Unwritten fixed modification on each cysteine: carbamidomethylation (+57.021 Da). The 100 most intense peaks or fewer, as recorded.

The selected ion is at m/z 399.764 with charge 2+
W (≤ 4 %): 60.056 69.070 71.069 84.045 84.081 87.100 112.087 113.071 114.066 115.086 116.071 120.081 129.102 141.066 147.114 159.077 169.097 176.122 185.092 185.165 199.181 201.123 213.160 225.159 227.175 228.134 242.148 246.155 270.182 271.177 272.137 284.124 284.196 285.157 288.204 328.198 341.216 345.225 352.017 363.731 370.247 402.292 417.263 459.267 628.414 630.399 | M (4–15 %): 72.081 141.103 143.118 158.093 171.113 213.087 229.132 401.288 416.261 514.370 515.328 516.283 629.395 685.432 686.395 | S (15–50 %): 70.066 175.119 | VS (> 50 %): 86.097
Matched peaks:
175.12 y1 +R
246.16 y2 +A
345.23 y3 +V
416.26 y4 +A
515.33 y5 +V
628.41 y6 +I
685.43 y7 +G
171.11 b2 +LG
284.20 b3 +I
158.09 y1-NH3
229.13 y2-NH3
328.20 y3-NH3
143.12 a2
185.17 IV-CO internal
213.16 IV internal
242.15 AVA internal
270.18 GIV internal
341.22 GIVA internal
72.08 immonium V
86.10 immonium L/I
112.09 immonium R-NH3
87.10 immonium L/I isotope
176.12 y1 isotope
417.26 y4 isotope
Best hit: LGIVAVAR
Confidence: 99%
Runners-up: n/a
Elemental formula: C36H67N11O9
Theoretical neutral mass: 797.5123 Da
Explained intensity: 64%
Bonds covered: 7 of 7
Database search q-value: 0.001
Source protein: CBS domain-containing protein (SAMN04488557_3456, A0A1I7NTL9)
Position in protein: 250-257
Observed mass: 797.513 Da
Residues whose order the peaks leave open: none
Likely co-fragmented peptide: APDIIIR, charge 2, m/z 399.25; its peaks: b2 169.10, b3 284.12, y2 288.20, y3 401.29, y4 514.37, y5 629.40

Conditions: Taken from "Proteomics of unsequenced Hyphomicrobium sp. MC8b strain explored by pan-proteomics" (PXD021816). The sample analysed here came from Hyphomicrobium sp. MC8b. Sample conditions: strain: MC8b; material: cells; medium: mineral minimal medium; time: exponential phase; genome: PRJEB40967. The proteins underwent trypsin digestion. Acquisition was done on Q Exactive HF.